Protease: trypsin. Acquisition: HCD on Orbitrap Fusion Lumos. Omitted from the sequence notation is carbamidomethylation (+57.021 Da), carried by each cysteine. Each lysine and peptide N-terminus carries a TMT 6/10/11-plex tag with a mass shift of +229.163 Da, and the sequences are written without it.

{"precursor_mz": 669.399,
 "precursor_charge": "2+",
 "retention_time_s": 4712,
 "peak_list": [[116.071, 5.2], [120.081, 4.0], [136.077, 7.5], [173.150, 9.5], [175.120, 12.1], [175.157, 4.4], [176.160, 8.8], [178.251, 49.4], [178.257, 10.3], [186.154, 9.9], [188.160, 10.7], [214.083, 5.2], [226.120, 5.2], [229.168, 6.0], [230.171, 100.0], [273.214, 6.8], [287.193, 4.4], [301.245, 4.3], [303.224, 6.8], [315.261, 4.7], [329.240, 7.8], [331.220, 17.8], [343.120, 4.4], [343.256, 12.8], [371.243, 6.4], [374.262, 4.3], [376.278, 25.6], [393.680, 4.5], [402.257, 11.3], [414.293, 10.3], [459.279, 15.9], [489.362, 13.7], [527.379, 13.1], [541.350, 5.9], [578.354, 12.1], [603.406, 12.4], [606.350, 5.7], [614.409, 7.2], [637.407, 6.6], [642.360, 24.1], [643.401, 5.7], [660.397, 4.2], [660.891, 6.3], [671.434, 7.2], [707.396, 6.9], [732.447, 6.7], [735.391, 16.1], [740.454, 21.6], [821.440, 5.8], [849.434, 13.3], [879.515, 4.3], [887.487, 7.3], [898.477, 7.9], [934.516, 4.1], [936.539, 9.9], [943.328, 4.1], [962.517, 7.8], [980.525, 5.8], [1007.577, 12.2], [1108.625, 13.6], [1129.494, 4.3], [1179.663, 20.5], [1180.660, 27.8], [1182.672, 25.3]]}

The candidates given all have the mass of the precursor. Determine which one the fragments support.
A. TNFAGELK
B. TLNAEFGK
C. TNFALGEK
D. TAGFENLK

Option D. Matching the b and y ions to the spectrum gives 6 for A, 4 for B, 4 for C and 14 for D.

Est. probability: 99%
Peak annotations: whole tag (230.171); y1 (376.278); b1 (331.220); b5 (735.391); b3 (459.279); y2 (489.362); b6 (849.434); y3 (603.406); y7 (1007.577); a4 (578.354); b2 (402.257); y6 (936.539); b7 (962.517); a5 (707.396); a1 (303.224); y4 (732.447); precursor-NH3(2+) (660.891); a6 (821.440); b4 (606.350); a2 (374.262); y5 (879.515); precursor-H2O(2+) (660.397); imm. F (120.081)